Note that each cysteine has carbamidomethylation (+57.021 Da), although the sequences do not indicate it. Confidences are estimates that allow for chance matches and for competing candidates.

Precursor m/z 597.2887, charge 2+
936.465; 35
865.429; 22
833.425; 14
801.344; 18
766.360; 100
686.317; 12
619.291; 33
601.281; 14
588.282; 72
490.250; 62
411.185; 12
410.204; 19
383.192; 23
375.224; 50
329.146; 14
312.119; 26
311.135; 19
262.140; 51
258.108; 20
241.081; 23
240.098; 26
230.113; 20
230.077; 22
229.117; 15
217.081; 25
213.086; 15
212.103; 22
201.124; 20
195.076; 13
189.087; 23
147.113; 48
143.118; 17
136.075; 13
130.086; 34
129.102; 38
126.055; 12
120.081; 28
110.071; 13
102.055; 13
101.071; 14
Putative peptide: QEAVFEN[Deamidated]LDK, firm, 99%
Molecular formula: C52H80N12O20; Monoisotopic mass: 1192.5612 Da; Bond coverage: 8 of 9; Species: Homo sapiens; Residues the ladder does not order: Q1-E2
Peak identities: {"a1": 101.071, "E immonium": 102.055, "F immonium": 120.081, "y1-H2O": 129.102, "y1-NH3": 130.086, "y1": 147.113, "internal-N[Deamidated]L-CO": 201.124, "internal-N[Deamidated]L": 229.117, "a2": 230.113, "b2-H2O": 240.098, "b2-NH3": 241.081, "b2": 258.108, "y2": 262.140, "b3-H2O": 311.135, "b3-NH3": 312.119, "b3": 329.146, "y3": 375.224, "b4-H2O": 410.204, "b4-NH3": 411.185, "y4": 490.250, "prec-H2O^2+": 588.282, "y5-H2O": 601.281, "y5": 619.291, "b6-H2O": 686.317, "y6": 766.360, "b7-H2O": 801.344, "y7": 865.429, "y8": 936.465}

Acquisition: The sample originates from Homo sapiens. Sample details: method: Q Exactive, LC-MS/MS. Proteins were digested with trypsin. The spectra were recorded with HCD fragmentation.